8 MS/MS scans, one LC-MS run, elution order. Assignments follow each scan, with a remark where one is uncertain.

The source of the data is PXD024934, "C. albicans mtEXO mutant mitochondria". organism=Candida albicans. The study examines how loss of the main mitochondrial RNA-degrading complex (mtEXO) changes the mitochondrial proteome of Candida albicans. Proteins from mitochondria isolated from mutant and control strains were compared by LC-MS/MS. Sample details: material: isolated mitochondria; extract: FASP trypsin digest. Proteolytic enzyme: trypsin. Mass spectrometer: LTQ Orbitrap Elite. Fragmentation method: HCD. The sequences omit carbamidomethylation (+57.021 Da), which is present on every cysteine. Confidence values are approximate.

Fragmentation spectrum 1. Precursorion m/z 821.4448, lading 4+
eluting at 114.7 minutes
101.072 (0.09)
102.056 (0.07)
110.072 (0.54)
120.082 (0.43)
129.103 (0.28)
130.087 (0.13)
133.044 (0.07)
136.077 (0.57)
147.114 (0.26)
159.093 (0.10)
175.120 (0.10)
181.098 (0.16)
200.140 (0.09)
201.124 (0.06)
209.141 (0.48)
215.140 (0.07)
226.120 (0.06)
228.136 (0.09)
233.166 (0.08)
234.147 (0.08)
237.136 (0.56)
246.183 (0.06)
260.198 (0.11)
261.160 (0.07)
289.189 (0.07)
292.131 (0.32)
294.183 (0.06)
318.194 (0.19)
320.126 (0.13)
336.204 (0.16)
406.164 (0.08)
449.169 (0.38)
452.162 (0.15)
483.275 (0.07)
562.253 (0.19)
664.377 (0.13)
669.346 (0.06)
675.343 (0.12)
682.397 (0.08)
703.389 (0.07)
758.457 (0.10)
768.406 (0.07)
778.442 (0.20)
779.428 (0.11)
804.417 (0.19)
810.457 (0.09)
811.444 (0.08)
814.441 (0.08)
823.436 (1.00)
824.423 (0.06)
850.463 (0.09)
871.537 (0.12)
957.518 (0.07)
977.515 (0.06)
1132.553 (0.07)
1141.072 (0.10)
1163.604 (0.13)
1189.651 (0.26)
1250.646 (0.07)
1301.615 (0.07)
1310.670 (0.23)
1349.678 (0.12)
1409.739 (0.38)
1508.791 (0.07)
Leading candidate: VRPESIQFVNDKPQISDNETLINLEIAAK as its M+1 isotope [0.85] or VRPESIQFVNDKPQISDN[Deamidated]ETLINLEIAAK [0.05]
Deamidation and a 13C precursor both add about 1 Da.
Mods: none | Elemental formula: C144H237N39O48
Peaks accounted for (first sequence):
* 101.072 = imm. Q
* 102.056 = imm. E
* 120.082 = imm. F
* 129.103 = y1-18
* 130.087 = y1-17
* 147.114 = y1
* 200.140 = y2-18
* 201.124 = y2-17
* 289.189 = y3
* 336.204 = b3-17
* 664.377 = b6-18
* 682.397 = b6
* 758.457 = y7
* 804.417 = b21(3+)
* 810.457 = b7
* 871.537 = y8
* 957.518 = b8
* 977.515 = b17(2+)
* 1141.072 = b20-17(2+)
* 1310.670 = b23-18(2+)

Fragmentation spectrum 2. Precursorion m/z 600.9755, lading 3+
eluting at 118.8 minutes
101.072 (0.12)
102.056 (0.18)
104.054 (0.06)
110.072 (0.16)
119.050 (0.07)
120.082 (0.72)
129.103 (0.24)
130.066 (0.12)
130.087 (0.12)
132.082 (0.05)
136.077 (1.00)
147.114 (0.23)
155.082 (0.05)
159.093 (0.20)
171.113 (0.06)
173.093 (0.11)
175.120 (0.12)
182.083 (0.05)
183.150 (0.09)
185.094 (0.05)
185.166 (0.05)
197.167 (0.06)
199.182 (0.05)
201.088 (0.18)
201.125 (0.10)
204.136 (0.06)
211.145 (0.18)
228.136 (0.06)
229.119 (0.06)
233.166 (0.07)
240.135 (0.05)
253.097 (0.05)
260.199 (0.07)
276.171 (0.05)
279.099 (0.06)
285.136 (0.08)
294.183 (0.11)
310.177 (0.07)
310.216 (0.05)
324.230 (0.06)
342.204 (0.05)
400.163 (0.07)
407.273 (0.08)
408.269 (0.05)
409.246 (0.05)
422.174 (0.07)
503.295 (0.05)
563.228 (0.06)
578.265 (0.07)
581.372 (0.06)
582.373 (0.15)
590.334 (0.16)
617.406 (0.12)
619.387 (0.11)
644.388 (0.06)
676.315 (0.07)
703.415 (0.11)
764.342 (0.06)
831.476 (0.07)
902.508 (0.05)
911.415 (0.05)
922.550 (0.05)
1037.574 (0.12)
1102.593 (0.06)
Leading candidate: FHDYLEQTFPLVYK as its M+1 isotope [0.99]
Mods: none | Elemental formula: C88H122N18O23
Peaks accounted for:
* 101.072 = imm. Q
* 102.056 = imm. E
* 110.072 = imm. H
* 120.082 = imm. F
* 129.103 = y1-18
* 130.087 = y1-17
* 136.077 = imm. Y
* 147.114 = y1
* 285.136 = b2
* 310.177 = y2
* 310.216 = internal PLV
* 400.163 = b3
* 409.246 = y3
* 563.228 = b4
* 619.387 = y5
* 676.315 = b5

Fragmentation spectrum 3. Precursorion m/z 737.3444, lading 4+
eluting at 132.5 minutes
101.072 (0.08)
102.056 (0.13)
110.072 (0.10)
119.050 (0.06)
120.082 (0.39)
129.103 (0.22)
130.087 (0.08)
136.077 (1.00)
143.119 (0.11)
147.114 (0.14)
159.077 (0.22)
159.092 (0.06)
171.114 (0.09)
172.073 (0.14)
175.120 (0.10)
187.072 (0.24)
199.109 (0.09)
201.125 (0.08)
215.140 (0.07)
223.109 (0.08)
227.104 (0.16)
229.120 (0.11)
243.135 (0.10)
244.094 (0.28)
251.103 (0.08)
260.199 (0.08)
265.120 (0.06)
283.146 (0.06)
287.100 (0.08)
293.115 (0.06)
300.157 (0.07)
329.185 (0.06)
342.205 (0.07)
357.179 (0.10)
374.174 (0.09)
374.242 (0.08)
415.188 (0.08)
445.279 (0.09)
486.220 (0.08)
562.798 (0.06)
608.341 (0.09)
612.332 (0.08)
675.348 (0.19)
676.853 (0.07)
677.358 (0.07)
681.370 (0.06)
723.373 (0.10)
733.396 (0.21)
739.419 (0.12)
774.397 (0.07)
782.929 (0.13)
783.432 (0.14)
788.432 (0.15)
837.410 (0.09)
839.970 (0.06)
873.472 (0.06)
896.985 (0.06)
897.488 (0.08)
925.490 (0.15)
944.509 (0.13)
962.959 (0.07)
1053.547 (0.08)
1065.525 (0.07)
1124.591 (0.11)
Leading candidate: DAGLEPEFYSYYETSKNDLDYANLK as its M+1 isotope [0.99]
Mods: none | Elemental formula: C133H189N29O47
Peaks accounted for:
* 102.056 = imm. E
* 120.082 = imm. F
* 129.103 = y1-18
* 130.087 = y1-17
* 136.077 = imm. Y
* 143.119 = internal GL-28
* 147.114 = y1
* 159.077 = a2
* 171.114 = internal GL
* 187.072 = b2
* 199.109 = internal EP-28
* 201.125 = internal DL-28
* 215.140 = internal LE-28
* 223.109 = internal YS-28
* 227.104 = internal EP
* 229.120 = internal DL
* 243.135 = internal LE
* 244.094 = b3
* 251.103 = internal YS
* 260.199 = y2
* 265.120 = internal YE-28
* 293.115 = internal YE
* 300.157 = internal GLE
* 329.185 = a4
* 357.179 = b4
* 374.174 = internal PEF
* 374.242 = y3
* 445.279 = y4
* 486.220 = b5
* 608.341 = y5
* 723.373 = y6
* 837.410 = y14(2+)
* 1065.525 = y9

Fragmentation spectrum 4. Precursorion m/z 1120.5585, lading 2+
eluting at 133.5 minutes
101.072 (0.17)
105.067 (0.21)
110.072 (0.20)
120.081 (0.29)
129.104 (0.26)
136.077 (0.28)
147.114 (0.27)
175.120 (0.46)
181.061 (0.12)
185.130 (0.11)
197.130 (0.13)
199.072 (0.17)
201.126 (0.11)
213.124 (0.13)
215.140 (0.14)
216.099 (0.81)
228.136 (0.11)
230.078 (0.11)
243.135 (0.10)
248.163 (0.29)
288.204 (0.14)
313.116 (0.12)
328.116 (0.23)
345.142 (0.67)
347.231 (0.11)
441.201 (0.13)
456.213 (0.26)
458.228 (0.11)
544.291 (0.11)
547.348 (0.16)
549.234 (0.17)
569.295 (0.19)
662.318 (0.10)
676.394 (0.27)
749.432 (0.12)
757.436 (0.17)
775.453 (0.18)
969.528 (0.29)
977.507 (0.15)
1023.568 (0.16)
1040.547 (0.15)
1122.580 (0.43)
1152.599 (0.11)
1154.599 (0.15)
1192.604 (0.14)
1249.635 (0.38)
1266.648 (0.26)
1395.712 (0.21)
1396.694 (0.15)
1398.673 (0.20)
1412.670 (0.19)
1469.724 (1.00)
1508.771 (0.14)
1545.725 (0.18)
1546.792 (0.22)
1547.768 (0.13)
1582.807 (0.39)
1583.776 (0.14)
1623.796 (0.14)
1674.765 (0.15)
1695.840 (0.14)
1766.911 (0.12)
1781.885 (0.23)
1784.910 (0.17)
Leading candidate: SQELGTDLENETFVESLVTK as its M+1 isotope [0.99]
Mods: none | Elemental formula: C96H155N23O38
Peaks accounted for:
* 101.072 = imm. Q
* 120.081 = imm. F
* 129.104 = y1-18
* 147.114 = y1
* 199.072 = b2-17
* 201.126 = internal SL
* 215.140 = internal EL-28
* 216.099 = b2
* 243.135 = internal EL
* 248.163 = y2
* 328.116 = b3-17
* 345.142 = b3
* 347.231 = y3
* 441.201 = b4-17
* 458.228 = b4
* 547.348 = y5
* 676.394 = y6
* 757.436 = y7-18
* 775.453 = y7
* 1023.568 = y9
* 1152.599 = y10
* 1249.635 = y11-17
* 1266.648 = y11
* 1395.712 = y12
* 1508.771 = y13
* 1545.725 = b14-18
* 1623.796 = y14
* 1674.765 = b15-18
* 1781.885 = y16

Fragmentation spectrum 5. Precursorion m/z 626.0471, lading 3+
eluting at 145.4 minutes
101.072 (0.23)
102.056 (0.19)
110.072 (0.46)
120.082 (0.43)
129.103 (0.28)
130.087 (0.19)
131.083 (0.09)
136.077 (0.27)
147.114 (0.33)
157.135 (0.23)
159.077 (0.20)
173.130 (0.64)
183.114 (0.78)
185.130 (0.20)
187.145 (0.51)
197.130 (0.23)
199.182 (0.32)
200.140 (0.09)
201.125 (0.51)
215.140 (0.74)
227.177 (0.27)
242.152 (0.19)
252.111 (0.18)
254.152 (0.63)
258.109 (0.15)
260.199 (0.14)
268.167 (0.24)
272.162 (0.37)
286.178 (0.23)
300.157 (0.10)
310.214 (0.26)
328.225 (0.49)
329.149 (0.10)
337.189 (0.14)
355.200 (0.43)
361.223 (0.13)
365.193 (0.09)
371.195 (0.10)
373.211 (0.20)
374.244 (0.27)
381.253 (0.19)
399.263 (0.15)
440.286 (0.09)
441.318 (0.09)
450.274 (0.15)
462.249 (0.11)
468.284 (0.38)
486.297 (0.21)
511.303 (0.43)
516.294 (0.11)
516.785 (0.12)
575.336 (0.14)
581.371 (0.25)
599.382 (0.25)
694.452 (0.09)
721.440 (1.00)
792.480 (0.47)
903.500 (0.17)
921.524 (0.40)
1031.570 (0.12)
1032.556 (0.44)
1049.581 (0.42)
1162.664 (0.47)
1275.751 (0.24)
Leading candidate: ISALTLLIQEAPLHNLK as its M+2 isotope [0.99]
Mods: none | Elemental formula: C86H148N22O24
Peaks accounted for:
* 101.072 = imm. Q
* 102.056 = imm. E
* 110.072 = imm. H
* 129.103 = y1-18
* 130.087 = y1-17
* 131.083 = internal SA-28
* 147.114 = y1
* 157.135 = internal AL-28
* 159.077 = internal SA
* 173.130 = a2
* 183.114 = b2-18
* 185.130 = internal AL
* 187.145 = internal LT-28
* 197.130 = internal LT-18
* 199.182 = internal LL-28
* 201.125 = b2
* 215.140 = internal LT
* 227.177 = internal LL
* 242.152 = internal IQ
* 252.111 = internal HN
* 254.152 = b3-18
* 258.109 = internal QE
* 260.199 = y2
* 268.167 = internal ALT-18
* 272.162 = b3
* 286.178 = internal ALT
* 310.214 = internal LTL-18
* 328.225 = internal LTL
* 329.149 = internal QEA
* 361.223 = y6(2+)
* 365.193 = internal LHN
* 371.195 = internal IQE
* 373.211 = internal SALT
* 374.244 = y3
* 399.263 = internal ALTL
* 462.249 = internal PLHN
* 468.284 = b5-18
* 486.297 = b5
* 511.303 = y4
* 516.294 = y9-18(2+)
* 516.785 = y9-17(2+)
* 575.336 = internal PLHNL
* 581.371 = b6-18
* 599.382 = b6
* 694.452 = b7-18
* 721.440 = y6
* 792.480 = y7
* 921.524 = y8
* 1031.570 = y9-18
* 1032.556 = y9-17
* 1049.581 = y9
* 1162.664 = y10
* 1275.751 = y11

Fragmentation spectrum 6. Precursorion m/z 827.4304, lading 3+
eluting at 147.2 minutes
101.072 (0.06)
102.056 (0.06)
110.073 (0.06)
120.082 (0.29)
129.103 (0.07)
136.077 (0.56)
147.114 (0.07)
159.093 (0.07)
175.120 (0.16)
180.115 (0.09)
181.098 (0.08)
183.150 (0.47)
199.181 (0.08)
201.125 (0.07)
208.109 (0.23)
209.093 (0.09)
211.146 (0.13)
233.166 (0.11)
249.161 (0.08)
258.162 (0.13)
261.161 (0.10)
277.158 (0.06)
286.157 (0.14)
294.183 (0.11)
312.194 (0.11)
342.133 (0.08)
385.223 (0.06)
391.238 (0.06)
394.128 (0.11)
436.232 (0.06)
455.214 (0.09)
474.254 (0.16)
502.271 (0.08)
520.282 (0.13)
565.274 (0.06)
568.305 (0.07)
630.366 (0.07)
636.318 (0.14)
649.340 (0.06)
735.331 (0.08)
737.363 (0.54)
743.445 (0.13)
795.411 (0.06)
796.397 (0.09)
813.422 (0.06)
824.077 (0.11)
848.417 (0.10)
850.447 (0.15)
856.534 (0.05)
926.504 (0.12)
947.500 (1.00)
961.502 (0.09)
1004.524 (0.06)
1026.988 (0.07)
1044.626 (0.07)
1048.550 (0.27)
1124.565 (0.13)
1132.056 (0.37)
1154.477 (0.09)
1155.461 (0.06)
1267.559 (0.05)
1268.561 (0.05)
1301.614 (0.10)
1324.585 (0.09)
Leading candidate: LLSSNPNPSSSTSYSTLINDLIR as its M+1 isotope [0.45] or KMIEIMQREVSNCTLAQLTSK [0.05] or LLSSN[Deamidated]PNPSSSTSYSTLINDLIR [0.05] or LLSSNPN[Deamidated]PSSSTSYSTLINDLIR [0.05] or none of these [0.40]
Peaks accounted for (first sequence):
* 136.077 = imm. Y
* 175.120 = y1
* 199.181 = a2
* 630.366 = y5
* 743.445 = y6
* 856.534 = y7

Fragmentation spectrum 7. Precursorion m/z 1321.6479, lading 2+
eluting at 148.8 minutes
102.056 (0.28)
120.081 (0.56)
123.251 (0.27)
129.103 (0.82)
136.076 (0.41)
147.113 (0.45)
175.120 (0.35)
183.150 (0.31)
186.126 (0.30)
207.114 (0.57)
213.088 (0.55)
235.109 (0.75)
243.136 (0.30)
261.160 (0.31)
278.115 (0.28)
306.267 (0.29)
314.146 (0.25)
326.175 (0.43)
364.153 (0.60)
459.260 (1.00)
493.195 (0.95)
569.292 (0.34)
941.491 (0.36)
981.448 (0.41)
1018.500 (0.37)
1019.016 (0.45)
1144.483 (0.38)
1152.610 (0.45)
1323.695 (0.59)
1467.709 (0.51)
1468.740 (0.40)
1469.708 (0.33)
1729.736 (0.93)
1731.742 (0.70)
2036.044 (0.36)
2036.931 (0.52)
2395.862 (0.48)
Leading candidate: SFEEIPDIKDPIIYFEMDPTNK as its M+1 isotope [0.90]
Mods: none | Elemental formula: C121H181N25O39S
Peaks accounted for:
* 102.056 = imm. E
* 120.081 = imm. F
* 129.103 = y1-18
* 136.076 = imm. Y
* 147.113 = y1
* 207.114 = a2
* 213.088 = internal PD
* 235.109 = b2
* 243.136 = internal EI
* 261.160 = y2
* 326.175 = internal IPD
* 364.153 = b3
* 459.260 = y4
* 493.195 = b4
* 981.448 = y8
* 1018.500 = y17(2+)
* 1144.483 = y9
* 1467.709 = y12
* 2036.044 = y17

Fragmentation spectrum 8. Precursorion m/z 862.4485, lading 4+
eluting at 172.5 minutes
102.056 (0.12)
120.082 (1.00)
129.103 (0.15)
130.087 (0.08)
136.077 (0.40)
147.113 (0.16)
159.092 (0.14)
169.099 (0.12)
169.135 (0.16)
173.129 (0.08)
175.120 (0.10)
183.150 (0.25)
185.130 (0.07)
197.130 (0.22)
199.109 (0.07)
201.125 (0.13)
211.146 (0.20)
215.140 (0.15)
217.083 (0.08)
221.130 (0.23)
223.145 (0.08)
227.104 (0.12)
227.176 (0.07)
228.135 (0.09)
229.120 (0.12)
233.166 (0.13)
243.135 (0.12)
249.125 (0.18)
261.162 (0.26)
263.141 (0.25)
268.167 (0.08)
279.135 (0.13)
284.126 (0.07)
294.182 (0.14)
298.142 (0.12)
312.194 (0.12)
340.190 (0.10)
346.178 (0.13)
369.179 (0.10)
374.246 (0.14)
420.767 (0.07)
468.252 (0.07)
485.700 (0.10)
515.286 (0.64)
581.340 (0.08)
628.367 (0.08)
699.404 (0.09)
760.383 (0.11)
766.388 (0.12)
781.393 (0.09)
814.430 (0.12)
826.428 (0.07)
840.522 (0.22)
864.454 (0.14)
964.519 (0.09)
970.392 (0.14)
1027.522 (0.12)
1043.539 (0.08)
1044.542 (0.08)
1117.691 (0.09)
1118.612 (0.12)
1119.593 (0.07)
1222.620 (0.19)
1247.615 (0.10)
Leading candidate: TFPVPLEEGVSDSLATEIAGALGFTQDAIPEAAK as its M+2 isotope [0.90]
Mods: none | Elemental formula: C154H242N36O53
Peaks accounted for:
* 102.056 = imm. E
* 120.082 = imm. F
* 129.103 = y1-18
* 130.087 = y1-17
* 147.113 = y1
* 201.125 = y2-17
* 221.130 = a2
* 249.125 = b2
* 294.182 = internal PVP
* 298.142 = internal PEA
* 340.190 = internal PLE
* 346.178 = b3
* 369.179 = internal PEAA
* 515.286 = y5
* 628.367 = y6
* 699.404 = y7
* 814.430 = y8
* 1043.539 = y10
* 1044.542 = y10 iso1
* 1247.615 = y12